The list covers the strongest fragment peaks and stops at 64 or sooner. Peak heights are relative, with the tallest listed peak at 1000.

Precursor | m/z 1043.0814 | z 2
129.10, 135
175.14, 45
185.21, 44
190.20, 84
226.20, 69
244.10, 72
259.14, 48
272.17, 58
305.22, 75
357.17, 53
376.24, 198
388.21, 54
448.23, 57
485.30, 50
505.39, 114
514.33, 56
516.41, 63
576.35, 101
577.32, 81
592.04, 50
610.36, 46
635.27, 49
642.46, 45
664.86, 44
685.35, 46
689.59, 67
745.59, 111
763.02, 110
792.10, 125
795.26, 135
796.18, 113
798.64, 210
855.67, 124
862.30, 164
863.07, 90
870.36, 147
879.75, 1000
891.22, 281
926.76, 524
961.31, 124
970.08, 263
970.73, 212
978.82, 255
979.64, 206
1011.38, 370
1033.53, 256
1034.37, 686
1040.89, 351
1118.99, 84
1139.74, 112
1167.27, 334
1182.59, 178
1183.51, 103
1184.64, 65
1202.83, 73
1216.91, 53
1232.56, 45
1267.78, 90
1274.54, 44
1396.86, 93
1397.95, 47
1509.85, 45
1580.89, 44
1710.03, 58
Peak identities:
129.10 → y1-H2O
185.21 → a2
305.22 → y3
376.24 → y4
505.39 → y5
576.35 → y6
689.59 → y7
855.67 → b15^2
879.75 → y16^2
891.22 → b16^2
926.76 → b17^2
970.08 → b18^2
1034.37 → parent-H2O^2
1139.74 → b10
1267.78 → b11
1396.86 → b12
1397.95 → b12+i
1509.85 → b13
1580.89 → b14
1710.03 → b15
Leading candidate: VLDKPSRLTEKELAEAASK
Reliability: 0.99
PTMs: none | Intensity explained: 45% | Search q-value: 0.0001 | Protein: Periphilin-1 (PPHLN1, Q8NEY8) | Protein positions: 217-235

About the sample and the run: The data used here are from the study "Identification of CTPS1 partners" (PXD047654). The sample was sourced from Homo sapiens. Experimental condition: strain: HEK293T; material: cells; extract: GFP-Trap immunoprecipitate, on-bead tryptic digest. Digestion was done with trypsin. MS/MS on Orbitrap Fusion, fragmentation by HCD. Fragment masses are of low resolution, good to about 0.5 m/z.